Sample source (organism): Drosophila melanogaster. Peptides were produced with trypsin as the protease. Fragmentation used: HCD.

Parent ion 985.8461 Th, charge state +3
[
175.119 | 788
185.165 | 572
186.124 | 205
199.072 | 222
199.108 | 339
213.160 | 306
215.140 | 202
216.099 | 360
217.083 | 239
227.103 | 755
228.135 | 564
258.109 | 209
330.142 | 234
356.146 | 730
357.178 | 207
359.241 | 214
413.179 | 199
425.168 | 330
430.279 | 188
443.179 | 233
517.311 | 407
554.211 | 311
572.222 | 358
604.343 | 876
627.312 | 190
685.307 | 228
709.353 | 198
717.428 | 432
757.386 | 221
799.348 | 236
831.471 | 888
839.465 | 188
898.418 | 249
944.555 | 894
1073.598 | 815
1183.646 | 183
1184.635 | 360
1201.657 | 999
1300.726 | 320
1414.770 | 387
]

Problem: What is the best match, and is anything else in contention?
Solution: VITNNTTLPEESELNVQELNLSSAALR (99%)

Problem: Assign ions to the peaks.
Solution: 175.119 (y1), 359.241 (y3), 430.279 (y4), 517.311 (y5), 604.343 (y6), 717.428 (y7), 831.471 (y8), 944.555 (y9), 1073.598 (y10), 1201.657 (y11), 1300.726 (y12), 1414.770 (y13), 213.160 (b2), 1183.646 (y11-H2O), 1184.635 (y11-NH3), 839.465 (b8-H2O), 185.165 (a2), 199.072 (int. ES-H2O), 199.108 (int. PE-CO), 215.140 (int. IT), 216.099 (int. TN), 217.083 (int. ES), 227.103 (int. PE), 228.135 (int. LN), 258.109 (int. QE), 330.142 (int. TNN), 356.146 (int. PEE), 357.178 (int. ELN), 443.179 (int. PEES), 572.222 (int. PEESE), 685.307 (int. PEESEL)